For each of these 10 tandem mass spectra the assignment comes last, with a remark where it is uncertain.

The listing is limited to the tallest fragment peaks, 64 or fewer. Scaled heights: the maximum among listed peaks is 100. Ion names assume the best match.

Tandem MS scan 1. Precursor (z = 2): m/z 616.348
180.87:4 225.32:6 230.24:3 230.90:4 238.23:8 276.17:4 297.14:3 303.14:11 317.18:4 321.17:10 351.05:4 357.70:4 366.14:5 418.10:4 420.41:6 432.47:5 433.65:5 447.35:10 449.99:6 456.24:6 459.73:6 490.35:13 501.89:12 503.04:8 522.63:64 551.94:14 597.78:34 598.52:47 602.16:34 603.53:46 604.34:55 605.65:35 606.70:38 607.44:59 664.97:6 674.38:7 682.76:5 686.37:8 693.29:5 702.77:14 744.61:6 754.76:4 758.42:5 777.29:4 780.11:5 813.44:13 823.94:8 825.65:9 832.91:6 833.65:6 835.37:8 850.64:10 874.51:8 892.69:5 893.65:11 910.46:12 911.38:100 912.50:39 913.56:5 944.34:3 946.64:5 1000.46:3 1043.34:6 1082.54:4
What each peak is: 686.37 = y6+, 911.38 = y9+, 456.24 = y9++, 522.63 = y10++, 321.17 = b3+, 418.10 = b4+, 944.34 = b10+, 303.14 = b3-H2O+, 447.35 = a5+ or y9-H2O++, 607.44 = parent-H2O++, 912.50 = y9+ 13C
Leading candidate: STK[+4.0251]PGAAPTEHK[+4.0251]
Conf.: very likely, 95%
Chemical formula: C52H78[2H]8N16O18; Cleavages seen: 5 of 11; Protein match: Cell cycle and apoptosis regulator protein 2 (CCAR2, Q8N163); Protein positions: 789-800

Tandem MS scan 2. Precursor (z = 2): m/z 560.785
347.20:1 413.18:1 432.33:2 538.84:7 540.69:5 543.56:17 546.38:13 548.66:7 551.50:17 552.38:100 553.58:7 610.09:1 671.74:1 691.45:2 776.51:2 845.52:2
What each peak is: 432.33 = y3+, 691.45 = y5+, 551.50 = parent-H2O++
Leading candidate: QSTIVC[+57.0215]HNR[+6.0201]
Conf.: long shot, 30%

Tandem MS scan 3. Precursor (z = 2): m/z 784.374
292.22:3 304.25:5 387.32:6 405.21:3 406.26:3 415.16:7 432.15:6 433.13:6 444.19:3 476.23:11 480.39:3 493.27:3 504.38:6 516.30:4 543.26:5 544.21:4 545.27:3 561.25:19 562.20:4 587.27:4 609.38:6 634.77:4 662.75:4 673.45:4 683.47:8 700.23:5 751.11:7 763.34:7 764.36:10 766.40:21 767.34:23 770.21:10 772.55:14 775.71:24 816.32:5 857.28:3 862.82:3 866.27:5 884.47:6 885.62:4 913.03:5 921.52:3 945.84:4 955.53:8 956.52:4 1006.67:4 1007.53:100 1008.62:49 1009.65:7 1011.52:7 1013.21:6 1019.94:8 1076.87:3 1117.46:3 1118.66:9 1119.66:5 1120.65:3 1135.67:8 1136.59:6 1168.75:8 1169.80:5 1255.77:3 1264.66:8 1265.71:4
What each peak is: 480.39 = y4+, 609.38 = y5+, 1007.53 = y9+, 1135.67 = y10+, 1264.66 = y11+, 304.25 = b3+, 561.25 = b5+, 763.34 = y7-H2O+, 764.36 = y7-NH3+, 1118.66 = y10-NH3+, 415.16 = b4-H2O+, 543.26 = b5-H2O+, 770.21 = b7-NH3+, 405.21 = a4+, 775.71 = parent-H2O++, 562.20 = b5+ 13C, 1008.62 = y9+ 13C, 1119.66 = y10-NH3+ 13C, 1136.59 = y10+ 13C, 1265.71 = y11+ 13C
Leading candidate: FGVEQPEGDEDLTK[+4.0251]
Conf.: very likely, 85%
Chemical formula: C67H98[2H]4N16O27; Cleavages seen: 5 of 13; Protein match: DNA-directed RNA polymerase II subunit RPB1 (POLR2A, P24928); Protein positions: 164-177

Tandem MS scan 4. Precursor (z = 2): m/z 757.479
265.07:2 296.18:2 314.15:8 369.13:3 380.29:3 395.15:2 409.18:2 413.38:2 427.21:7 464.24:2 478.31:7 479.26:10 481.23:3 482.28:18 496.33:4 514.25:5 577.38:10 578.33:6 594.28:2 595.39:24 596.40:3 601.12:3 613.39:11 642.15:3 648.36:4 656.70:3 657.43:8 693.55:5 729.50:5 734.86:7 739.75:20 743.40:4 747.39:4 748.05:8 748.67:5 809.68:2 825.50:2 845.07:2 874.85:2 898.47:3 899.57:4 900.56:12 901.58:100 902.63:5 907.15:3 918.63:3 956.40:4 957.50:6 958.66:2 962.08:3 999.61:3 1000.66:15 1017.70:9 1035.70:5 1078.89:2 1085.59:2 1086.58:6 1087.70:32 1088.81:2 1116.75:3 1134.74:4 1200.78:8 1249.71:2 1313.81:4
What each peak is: 265.07 = y2+, 380.29 = y3+, 479.26 = y4+, 578.33 = y5+, 901.58 = y8+, 1000.66 = y9+, 1087.70 = y10+, 1200.78 = y11+, 1313.81 = y12+, 657.43 = y12++, 314.15 = b3+, 427.21 = b4+, 514.25 = b5+, 613.39 = b6+, 1035.70 = b10+, 1134.74 = b11+, 1249.71 = b12+, 296.18 = b3-H2O+, 496.33 = b5-H2O+, 595.39 = b6-H2O+, 918.63 = b9-H2O+, 1017.70 = b10-H2O+, 1116.75 = b11-H2O+, 902.63 = y8+ 13C, 1088.81 = y10+ 13C
Leading candidate: SILLSVPLLVVDNK[+4.0251]
Conf.: near certain, 99%
Chemical formula: C70H120[2H]4N16O20; Cleavages seen: 9 of 13; Protein match: Coatomer subunit alpha (COPA, P53621); Protein positions: 1031-1044

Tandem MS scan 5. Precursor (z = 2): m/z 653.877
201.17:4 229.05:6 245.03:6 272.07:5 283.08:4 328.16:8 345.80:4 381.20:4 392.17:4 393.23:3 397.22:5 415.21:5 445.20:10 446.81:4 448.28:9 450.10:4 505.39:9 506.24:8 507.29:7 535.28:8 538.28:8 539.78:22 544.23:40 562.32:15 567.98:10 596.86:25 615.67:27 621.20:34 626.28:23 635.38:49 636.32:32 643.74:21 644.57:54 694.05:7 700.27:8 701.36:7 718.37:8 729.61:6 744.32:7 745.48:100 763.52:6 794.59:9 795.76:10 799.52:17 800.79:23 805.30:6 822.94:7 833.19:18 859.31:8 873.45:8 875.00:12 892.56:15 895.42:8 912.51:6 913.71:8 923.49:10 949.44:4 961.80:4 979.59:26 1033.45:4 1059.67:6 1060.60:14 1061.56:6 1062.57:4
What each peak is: 448.28 = y4+, 535.28 = y5+, 745.48 = y7+, 892.56 = y8+, 446.81 = y8++, 979.59 = y9+, 539.78 = y10++, 229.05 = b2+, 328.16 = b3+, 415.21 = b4+, 562.32 = b5+, 1060.60 = y10-H2O+, 397.22 = b4-H2O+, 544.23 = b5-H2O+, 201.17 = a2+, 644.57 = parent-H2O++
Leading candidate: DLVSFPLSPAVR[+6.0201]
Conf.: near certain, 99%
Chemical formula: C54[13C]6H97N15O17; Cleavages seen: 6 of 11; Protein match: DNA repair protein RAD51 homolog 3 (RAD51C, O43502); Protein positions: 13-24

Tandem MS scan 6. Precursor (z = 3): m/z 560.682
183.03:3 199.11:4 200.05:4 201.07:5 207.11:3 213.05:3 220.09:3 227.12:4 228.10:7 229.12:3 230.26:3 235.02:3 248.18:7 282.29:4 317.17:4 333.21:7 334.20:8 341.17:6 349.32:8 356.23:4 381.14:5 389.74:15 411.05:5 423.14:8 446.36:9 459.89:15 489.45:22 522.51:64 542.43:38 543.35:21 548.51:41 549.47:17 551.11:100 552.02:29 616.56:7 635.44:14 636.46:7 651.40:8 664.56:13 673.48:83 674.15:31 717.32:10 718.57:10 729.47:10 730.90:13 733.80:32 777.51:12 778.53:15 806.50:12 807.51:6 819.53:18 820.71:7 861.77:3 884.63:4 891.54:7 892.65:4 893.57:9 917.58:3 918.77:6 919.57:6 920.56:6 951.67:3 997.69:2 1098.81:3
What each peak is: 248.18 = y2+, 349.32 = y3+, 819.53 = y7+, 951.67 = y8+, 673.48 = y12++, 522.51 = y14+++, 729.47 = b7+, 717.32 = b13++, 230.26 = y2-H2O+, 664.56 = y12-H2O++, 317.17 = b3-H2O+, 820.71 = y7+ 13C
Leading candidate: DSK[+4.0251]PIALK[+4.0251]EEIVTPK[+4.0251]
Conf.: toss-up, 45%

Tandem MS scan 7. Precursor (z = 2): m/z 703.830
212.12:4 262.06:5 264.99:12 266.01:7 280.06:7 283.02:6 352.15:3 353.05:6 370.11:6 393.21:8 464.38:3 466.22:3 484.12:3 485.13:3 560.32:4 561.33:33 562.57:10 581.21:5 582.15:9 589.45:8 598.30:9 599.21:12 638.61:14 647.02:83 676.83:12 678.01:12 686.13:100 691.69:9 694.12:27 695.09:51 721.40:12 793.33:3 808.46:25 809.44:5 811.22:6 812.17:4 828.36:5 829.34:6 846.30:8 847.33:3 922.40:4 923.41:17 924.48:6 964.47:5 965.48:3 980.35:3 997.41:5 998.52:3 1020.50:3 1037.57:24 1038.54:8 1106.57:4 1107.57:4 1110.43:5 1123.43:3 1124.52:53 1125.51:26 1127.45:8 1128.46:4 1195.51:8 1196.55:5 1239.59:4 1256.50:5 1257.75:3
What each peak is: 280.06 = y2+, 393.21 = y3+, 464.38 = y4+, 561.33 = y5+, 721.40 = y6+, 808.46 = y7+, 923.41 = y8+, 1037.57 = y9+, 1124.52 = y10+, 1195.51 = y11+, 598.30 = y11++, 647.02 = y12++, 212.12 = b2+, 283.02 = b3+, 370.11 = b4+, 484.12 = b5+, 599.21 = b6+, 686.13 = b7+, 846.30 = b8+, 1127.45 = b11+, 1256.50 = b12+, 262.06 = y2-H2O+, 1020.50 = y9-NH3+, 1106.57 = y10-H2O+, 589.45 = y11-H2O++, 264.99 = b3-H2O+, 352.15 = b4-H2O+, 353.05 = b4-NH3+, 466.22 = b5-H2O+, 581.21 = b6-H2O+, 582.15 = b6-NH3+, 828.36 = b8-H2O+, 829.34 = b8-NH3+, 997.41 = b10-NH3+, 1110.43 = b11-NH3+, 1239.59 = b12-NH3+, 695.09 = parent-H2O++, 809.44 = y7+ 13C, 847.33 = b8+ 13C, 924.48 = y8+ 13C, 998.52 = b10-NH3+ 13C, 1038.54 = y9+ 13C, 1125.51 = y10+ 13C, 1128.46 = b11+ 13C, 1196.55 = y11+ 13C
Leading candidate: NPASNDSC[+57.0215]PALEK[+4.0251]
Conf.: near certain, 99%
Chemical formula: C56H87[2H]4N17O23S; Cleavages seen: 12 of 12; Protein match: Junctophilin-1 (JPH1, Q9HDC5); Protein positions: 619-631

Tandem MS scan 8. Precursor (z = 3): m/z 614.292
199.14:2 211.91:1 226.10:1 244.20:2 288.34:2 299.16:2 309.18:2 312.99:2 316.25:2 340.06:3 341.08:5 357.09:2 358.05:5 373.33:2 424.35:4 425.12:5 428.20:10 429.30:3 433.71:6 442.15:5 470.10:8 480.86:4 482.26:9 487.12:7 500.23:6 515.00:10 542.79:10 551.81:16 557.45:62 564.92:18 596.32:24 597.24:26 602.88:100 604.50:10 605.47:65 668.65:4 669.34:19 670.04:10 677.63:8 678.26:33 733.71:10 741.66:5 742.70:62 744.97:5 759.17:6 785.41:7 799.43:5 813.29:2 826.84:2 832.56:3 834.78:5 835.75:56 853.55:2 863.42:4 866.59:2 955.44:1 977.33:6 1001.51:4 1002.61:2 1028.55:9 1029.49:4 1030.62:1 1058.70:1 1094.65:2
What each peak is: 1001.51 = y8+, 678.26 = y11++, 742.70 = y12++, 835.75 = y13++, 557.45 = y13+++, 358.05 = b3+, 487.12 = b4+, 500.23 = y4-NH3+, 340.06 = b3-H2O+, 341.08 = b3-NH3+, 470.10 = b4-NH3+, 597.24 = b5-H2O+, 733.71 = y12-H2O++ or y12-NH3++, 1002.61 = y8+ 13C
Leading candidate: GNWEQPQNQNQTQHK[+4.0251]
Conf.: near certain, 99%
Chemical formula: C76H109[2H]4N27O27; Cleavages seen: 4 of 14; Protein match: Ubiquitin-associated protein 2-like (UBAP2L, Q14157); Protein positions: 12-26

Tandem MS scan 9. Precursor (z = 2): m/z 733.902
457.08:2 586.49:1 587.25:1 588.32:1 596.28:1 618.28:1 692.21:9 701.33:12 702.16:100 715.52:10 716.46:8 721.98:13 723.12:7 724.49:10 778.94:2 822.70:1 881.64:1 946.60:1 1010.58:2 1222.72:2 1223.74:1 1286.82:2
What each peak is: 586.49 = y5+, 715.52 = y6+, 881.64 = b7+, 1010.58 = b8+, 724.49 = a6+
Leading candidate: R[+6.0201]M[+15.9949]SLIEEEGSK[+4.0251]R[+6.0201]
Conf.: likely, 80%

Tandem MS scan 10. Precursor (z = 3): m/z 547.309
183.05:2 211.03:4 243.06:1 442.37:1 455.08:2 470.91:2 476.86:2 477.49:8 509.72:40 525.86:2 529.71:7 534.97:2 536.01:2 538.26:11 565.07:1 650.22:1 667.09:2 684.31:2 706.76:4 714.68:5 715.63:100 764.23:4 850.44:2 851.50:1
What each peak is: 667.09 = y13++, 715.63 = y14++, 764.23 = y15++, 509.72 = y15+++, 211.03 = b2+, 477.49 = y14+++ or y9-NH3++
Leading candidate: LPPGFSASSTVEK[+4.0251]PSK[+4.0251]
Conf.: very likely, 85%
Chemical formula: C73H110[2H]8N18O24; Cleavages seen: 3 of 15; Protein match: Nuclear pore complex protein Nup155 (NUP155, O75694); Protein positions: 392-407

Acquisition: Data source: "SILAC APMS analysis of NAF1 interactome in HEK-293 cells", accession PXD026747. Species of origin: Homo sapiens. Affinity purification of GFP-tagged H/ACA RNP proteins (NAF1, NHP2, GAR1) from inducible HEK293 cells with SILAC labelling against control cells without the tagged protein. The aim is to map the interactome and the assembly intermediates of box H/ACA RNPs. Protease used: trypsin. Run on LTQ Orbitrap Elite. Fragments were measured at unit resolution, so match them within 0.5 m/z.